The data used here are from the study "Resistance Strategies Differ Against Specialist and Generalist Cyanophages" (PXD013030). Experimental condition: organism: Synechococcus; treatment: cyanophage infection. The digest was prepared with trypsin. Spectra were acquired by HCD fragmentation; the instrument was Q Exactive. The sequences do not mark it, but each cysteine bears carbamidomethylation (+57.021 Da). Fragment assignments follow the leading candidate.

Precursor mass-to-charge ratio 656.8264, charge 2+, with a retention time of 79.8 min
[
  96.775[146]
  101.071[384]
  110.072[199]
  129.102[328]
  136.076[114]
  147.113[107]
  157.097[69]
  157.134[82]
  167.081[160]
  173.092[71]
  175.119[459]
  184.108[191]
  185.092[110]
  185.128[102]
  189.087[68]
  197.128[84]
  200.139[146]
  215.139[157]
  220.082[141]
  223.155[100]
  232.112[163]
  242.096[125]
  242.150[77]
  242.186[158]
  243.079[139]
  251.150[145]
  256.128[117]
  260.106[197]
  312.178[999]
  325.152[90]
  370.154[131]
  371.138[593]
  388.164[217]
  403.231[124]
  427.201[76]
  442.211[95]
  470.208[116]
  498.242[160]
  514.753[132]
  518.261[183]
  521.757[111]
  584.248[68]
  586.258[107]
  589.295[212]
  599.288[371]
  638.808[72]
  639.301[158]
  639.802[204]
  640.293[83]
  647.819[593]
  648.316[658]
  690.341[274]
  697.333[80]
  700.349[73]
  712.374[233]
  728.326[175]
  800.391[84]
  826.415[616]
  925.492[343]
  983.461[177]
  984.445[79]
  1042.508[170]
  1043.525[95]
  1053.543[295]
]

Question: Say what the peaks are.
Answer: 101.071 = a1, 110.072 = Imm-H, 173.092 = int. TA, 175.119 = y1, 197.128 = int. LT-H2O, 215.139 = int. LT, 232.112 = a2, 242.096 = b2-H2O, 243.079 = b2-NH3, 260.106 = b2, 312.178 = y2, 370.154 = b3-H2O, 371.138 = b3-NH3, 388.164 = b3, 427.201 = y3, 470.208 = b4-NH3, 498.242 = y4, 584.248 = b5-NH3, 599.288 = y5, 647.819 = precursor-H2O²⁺, 648.316 = precursor-NH3²⁺, 697.333 = b6-NH3, 712.374 = y6, 826.415 = y7, 925.492 = y8, 983.461 = b9-H2O, 984.445 = b9-NH3, 1053.543 = y9

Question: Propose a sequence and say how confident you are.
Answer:
1. QMQVNLTADHR, firm, 99%

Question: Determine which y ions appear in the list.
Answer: y1, y2, y3, y4, y5, y6, y7, y8 and y9.

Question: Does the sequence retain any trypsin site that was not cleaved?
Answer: No site was missed.